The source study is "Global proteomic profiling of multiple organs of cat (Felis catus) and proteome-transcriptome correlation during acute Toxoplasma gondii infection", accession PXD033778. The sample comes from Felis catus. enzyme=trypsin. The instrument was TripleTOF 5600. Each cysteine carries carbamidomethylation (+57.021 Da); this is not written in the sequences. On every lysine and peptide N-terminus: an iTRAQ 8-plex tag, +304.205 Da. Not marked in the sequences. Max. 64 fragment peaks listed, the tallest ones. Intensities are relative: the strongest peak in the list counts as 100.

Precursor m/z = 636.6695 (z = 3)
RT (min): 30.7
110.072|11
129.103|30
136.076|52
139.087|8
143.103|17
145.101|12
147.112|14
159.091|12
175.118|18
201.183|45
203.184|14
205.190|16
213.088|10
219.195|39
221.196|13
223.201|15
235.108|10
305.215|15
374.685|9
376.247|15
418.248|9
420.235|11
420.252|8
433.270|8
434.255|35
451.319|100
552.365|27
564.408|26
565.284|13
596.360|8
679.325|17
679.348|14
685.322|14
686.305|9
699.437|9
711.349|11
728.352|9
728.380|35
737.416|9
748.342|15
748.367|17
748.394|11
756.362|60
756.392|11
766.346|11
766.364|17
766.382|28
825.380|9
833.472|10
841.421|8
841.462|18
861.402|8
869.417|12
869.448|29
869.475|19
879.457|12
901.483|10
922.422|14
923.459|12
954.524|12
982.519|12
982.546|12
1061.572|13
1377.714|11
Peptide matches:
* EMNSLQSDFTK: high
Modified residues: only the fixed ones
Molecular formula: C68[13C]14H134N20[15N]2O27S
Calculated mass: 1906.9920 Da
Precursor mass error: -2.8 ppm
Cleavages seen: 8 of 10
From protein: Laminin subunit alpha 3 (LAMA3, A0ABI7WDR3)
Protein positions: 2074-2084
Species: Felis catus
Interpreted peaks: y(1)+ = 451.32, b(1)+ = 434.26, y(2)+ = 552.37, b(4)-H2O+ = 748.37, b(4)+ = 766.36, intact tag = 305.22, b(3)+ = 679.35, b(5)+ = 879.46, y(5)+ = 901.48, y(3)+ = 699.44